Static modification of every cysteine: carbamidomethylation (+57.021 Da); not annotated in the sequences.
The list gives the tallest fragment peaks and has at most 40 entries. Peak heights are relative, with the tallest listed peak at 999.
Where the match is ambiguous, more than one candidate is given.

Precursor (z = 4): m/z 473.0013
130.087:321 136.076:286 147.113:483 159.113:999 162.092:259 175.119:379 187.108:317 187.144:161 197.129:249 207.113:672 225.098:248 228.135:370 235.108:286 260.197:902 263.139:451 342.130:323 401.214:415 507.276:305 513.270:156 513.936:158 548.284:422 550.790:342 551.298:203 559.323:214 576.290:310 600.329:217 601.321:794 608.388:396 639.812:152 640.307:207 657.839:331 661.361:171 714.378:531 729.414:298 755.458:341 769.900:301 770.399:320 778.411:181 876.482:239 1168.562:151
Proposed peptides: {"FSVQLDVSHFKPEDLK": 0.99}
Mods: none; Bond coverage: 12 of 15; Measured neutral mass: 1887.976 Da; Stretches of unproven order: F1-S2, P12-D14
Marked peaks: int SV-CO (159.113), y2 (260.197), y5 (601.321), a2 (207.113), y12 2+ (714.378), y1 (147.113), int VQ (228.135), y9 2+ (550.790), y11 2+ (657.839), int PED (342.130), y1-NH3 (130.087), y13-NH3 2+ isotope (770.399), int SV (187.108), y8 2+ (507.276), y13-NH3 2+ (769.900), y6 (729.414), b2 (235.108), int SH (225.098), y7 (876.482), y10 2+ (600.329), y13 2+ (778.411)

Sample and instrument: The peptides come from proteins digested with trypsin. Fragmentation was carried out by HCD.